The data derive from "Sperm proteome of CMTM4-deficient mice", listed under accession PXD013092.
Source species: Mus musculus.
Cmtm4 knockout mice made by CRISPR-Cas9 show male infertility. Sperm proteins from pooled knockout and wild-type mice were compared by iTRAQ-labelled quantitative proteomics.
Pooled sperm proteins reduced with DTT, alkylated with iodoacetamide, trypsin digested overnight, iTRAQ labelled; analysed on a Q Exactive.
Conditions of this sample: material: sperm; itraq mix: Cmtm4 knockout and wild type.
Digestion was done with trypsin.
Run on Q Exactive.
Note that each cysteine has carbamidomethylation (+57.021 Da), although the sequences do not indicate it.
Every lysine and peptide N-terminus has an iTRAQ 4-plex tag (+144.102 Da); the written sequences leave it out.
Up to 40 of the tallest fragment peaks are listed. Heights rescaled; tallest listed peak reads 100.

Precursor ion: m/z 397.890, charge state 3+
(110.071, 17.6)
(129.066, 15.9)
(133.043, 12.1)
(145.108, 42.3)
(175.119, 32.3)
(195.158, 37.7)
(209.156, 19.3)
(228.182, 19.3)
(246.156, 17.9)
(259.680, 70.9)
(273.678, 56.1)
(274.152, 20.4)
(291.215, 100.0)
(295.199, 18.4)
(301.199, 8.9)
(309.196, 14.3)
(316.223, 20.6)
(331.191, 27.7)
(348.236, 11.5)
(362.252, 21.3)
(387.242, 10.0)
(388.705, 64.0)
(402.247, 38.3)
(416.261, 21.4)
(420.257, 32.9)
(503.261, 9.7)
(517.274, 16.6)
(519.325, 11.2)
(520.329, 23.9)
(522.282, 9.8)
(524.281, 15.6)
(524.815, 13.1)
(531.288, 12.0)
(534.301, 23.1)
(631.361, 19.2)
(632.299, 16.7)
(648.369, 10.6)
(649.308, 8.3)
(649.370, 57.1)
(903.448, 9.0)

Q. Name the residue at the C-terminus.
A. R, that is, arginine.

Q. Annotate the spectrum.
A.
y1 +R	175.12
y3 +IQ	416.26
y4 +D	531.29
b1 +E	274.15
b2^2+ +K	273.68
b3^2+ +D	331.19
b4^2+ +D	388.71
a1	246.16
internal-KDD	503.26
whole tag	145.11

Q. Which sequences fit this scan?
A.
1) EKDDIQR | 95%

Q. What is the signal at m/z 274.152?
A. The peak at m/z 274.152 is assigned to b1, which represents the first residue (E), charge 1+.